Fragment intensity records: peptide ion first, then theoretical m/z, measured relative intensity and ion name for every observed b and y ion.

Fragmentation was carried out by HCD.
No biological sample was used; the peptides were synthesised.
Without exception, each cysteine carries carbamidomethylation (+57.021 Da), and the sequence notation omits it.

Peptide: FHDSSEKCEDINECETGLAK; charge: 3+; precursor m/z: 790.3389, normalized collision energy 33
147.113: 21 y1, 218.150: 30 y2, 285.135: 100 b2, 331.234: 6 y3, 388.255: 22 y4
400.162: 24 b3, 487.194: 12 b4, 489.303: 27 y5, 496.201: 3 b8^2+, 560.722: 11 b9^2+
574.226: 4 b5, 618.235: 26 b10^2+, 618.346: 12 y6, 674.777: 6 b11^2+, 703.268: 14 b6
731.799: 5 b12^2+, 778.376: 27 y7, 796.320: 4 b13^2+, 831.363: 7 b7, 833.874: 5 y14^2+
907.419: 24 y8, 941.911: 3 y16^2+, 985.427: 9 y17^2+, 1021.462: 41 y9, 1042.941: 15 y18^2+
1120.436: 3 b9, 1134.546: 11 y10, 1235.463: 10 b10, 1249.573: 9 y11, 1378.615: 5 y12
1538.646: 7 y13

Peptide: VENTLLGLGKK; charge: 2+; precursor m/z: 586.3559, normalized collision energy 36
147.113: 26 y1, 229.118: 80 b2, 275.208: 12 y2, 332.229: 33 y3, 343.161: 16 b3
444.209: 11 b4, 445.313: 17 y4, 472.300: 4 y9^2+, 502.335: 90 y5, 536.822: 14 y10^2+
615.419: 91 y6, 728.503: 64 y7, 829.551: 53 y8, 943.594: 100 y9, 1072.636: 34 y10

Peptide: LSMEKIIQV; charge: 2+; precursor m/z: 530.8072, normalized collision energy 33
118.086: 27 y1, 201.123: 77 b2, 246.145: 23 y2, 332.164: 5 b3, 359.229: 8 y3
461.206: 19 b4, 472.313: 5 y4, 589.301: 78 b5, 600.408: 15 y5, 702.385: 100 b6
729.451: 26 y6, 815.470: 29 b7, 860.491: 36 y7, 943.528: 8 b8, 947.523: 38 y8

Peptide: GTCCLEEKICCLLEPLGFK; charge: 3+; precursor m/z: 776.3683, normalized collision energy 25
147.113: 6 y1, 159.076: 15 b2, 294.181: 7 y2, 319.107: 14 b3, 351.203: 15 y3
402.237: 3 y7^2+, 464.287: 2 y4, 479.138: 11 b4, 489.705: 3 b8^2+, 538.794: 8 y9^2+
546.247: 7 b9^2+, 561.340: 87 y5, 592.222: 17 b5, 618.809: 27 y10^2+, 626.262: 7 b10^2+
675.351: 7 y11^2+, 690.382: 63 y6, 706.277: 12 b11^2+, 721.264: 7 b6, 739.399: 38 y12^2+
762.819: 16 b12^2+, 803.466: 89 y7, 803.920: 47 y13^2+, 819.361: 8 b13^2+, 850.307: 11 b7
868.442: 94 y14^2+, 883.883: 6 b14^2+, 916.550: 36 y8, 924.984: 83 y15^2+, 978.402: 12 b8
1004.999: 100 y16^2+, 1076.581: 47 y9, 1085.014: 57 y17^2+, 1091.486: 28 b9, 1236.612: 38 y10
1251.517: 8 b10, 1349.696: 11 y11, 1411.547: 5 b11, 1524.631: 2 b12

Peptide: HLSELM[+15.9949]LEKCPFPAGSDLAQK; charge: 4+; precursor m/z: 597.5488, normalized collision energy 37
147.113: 86 y1, 251.150: 100 b2, 338.182: 41 b3, 346.208: 18 y3, 443.735: 37 y9^2+
459.293: 17 y4, 467.225: 14 b4, 485.239: 15 b8^2+, 574.320: 15 y5, 580.309: 48 b5
629.302: 77 b10^2+, 718.373: 61 y7, 727.344: 20 b6, 789.410: 47 y8, 840.428: 17 b7
886.463: 72 y9, 969.471: 33 b8

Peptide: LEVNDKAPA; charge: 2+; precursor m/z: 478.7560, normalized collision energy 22
187.108: 59 y2, 243.134: 99 b2, 258.145: 6 y3, 342.202: 13 b3, 357.693: 14 y7^2+
385.706: 2 b7^2+, 386.240: 4 y4, 422.214: 4 y8^2+, 434.232: 10 b8^2+, 456.245: 3 b4
501.267: 10 y5, 571.272: 3 b5, 615.310: 37 y6, 699.367: 5 b6, 714.378: 100 y7
770.404: 55 b7, 843.421: 15 y8

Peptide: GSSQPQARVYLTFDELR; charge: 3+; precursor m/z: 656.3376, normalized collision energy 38
145.061: 13 b2, 175.119: 25 y1, 288.203: 36 y2, 360.151: 1 b4, 417.246: 31 y3
532.273: 10 y4, 679.341: 14 y5, 691.875: 8 y11^2+, 755.904: 11 y12^2+, 780.389: 24 y6
804.431: 100 y13^2+, 812.401: 2 b8, 868.460: 5 y14^2+, 893.473: 10 y7, 911.469: 2 b9
911.976: 8 y15^2+, 1056.536: 12 y8, 1155.604: 6 y9

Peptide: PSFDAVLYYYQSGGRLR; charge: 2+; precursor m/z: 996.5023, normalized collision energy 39
175.119: 43 y1, 185.092: 53 b2, 288.203: 12 y2, 332.160: 13 b3, 444.304: 4 y3
447.187: 100 b4, 518.225: 73 b5, 550.286: 7 y9^2+, 558.347: 8 y5, 617.293: 26 b6
631.817: 8 y10^2+, 645.379: 10 y6, 688.359: 14 y11^2+, 730.377: 7 b7, 737.894: 7 y12^2+
773.412: 62 y13^2+, 830.926: 3 y14^2+, 893.440: 4 b8, 904.460: 6 y15^2+, 936.501: 21 y8
947.976: 6 y16^2+, 1099.564: 22 y9, 1262.628: 25 y10, 1375.712: 20 y11, 1474.780: 5 y12
1894.945: 3 y16

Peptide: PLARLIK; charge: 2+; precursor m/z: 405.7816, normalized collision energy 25
147.113: 36 y1, 211.144: 20 b2, 219.645: 2 b4^2+, 260.197: 4 y2, 276.187: 12 b5^2+
282.181: 1 b3, 332.729: 24 b6^2+, 357.255: 6 y6^2+, 373.281: 1 y3, 438.282: 5 b4
529.382: 4 y4, 551.366: 18 b5, 600.419: 100 y5, 664.450: 61 b6, 713.503: 79 y6